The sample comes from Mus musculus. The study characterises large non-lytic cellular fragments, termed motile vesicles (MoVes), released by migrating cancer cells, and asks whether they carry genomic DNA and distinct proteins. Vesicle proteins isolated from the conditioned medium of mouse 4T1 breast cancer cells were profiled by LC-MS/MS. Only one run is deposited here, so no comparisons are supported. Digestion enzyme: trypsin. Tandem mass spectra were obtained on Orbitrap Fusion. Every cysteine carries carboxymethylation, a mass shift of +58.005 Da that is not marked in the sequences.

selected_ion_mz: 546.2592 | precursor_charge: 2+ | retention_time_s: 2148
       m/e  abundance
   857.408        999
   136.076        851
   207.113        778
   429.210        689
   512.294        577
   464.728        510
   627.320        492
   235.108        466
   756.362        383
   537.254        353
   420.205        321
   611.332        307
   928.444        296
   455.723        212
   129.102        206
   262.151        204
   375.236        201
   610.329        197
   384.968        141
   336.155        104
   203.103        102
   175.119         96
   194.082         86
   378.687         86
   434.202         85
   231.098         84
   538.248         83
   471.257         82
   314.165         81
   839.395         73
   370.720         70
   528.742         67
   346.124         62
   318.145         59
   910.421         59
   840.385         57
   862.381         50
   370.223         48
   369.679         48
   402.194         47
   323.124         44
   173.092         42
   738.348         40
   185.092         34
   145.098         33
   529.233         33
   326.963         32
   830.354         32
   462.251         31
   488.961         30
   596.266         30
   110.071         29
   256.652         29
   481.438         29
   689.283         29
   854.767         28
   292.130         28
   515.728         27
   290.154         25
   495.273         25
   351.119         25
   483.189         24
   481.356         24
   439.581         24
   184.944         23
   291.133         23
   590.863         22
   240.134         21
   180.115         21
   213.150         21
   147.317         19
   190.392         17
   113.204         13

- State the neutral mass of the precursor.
  1090.504 Da, i.e. (m/z − 1.00728) × 2.

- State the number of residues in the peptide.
  Number of residues: 9.

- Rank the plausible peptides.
  YATEDHLSR
Certainty: 0.99
Also possible: none found

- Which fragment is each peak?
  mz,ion
110.071,immonium H
136.076,immonium Y
145.098,AT-CO internal
173.092,AT internal
175.119,y1
203.103,TE-CO internal
207.113,a2
231.098,TE internal
235.108,b2
256.652,y4^2
262.151,y2
314.165,y5^2
318.145,b3-H2O
336.155,b3
346.124,TED internal
369.679,y6-H2O^2
375.236,y3
378.687,y6^2
420.205,y7-H2O^2
429.210,y7^2
455.723,y8-H2O^2
464.728,y8^2
495.273,y4-NH3
512.294,y4
537.254,parent-H2O^2
627.320,y5
738.348,y6-H2O
756.362,y6
839.395,y7-H2O
840.385,y7-NH3
857.408,y7
928.444,y8

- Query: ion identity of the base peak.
  The peak at m/z 857.408 belongs to y7, i.e. the last 7 residues (TEDHLSR), charge 1+.

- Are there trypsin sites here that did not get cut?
  No missed sites.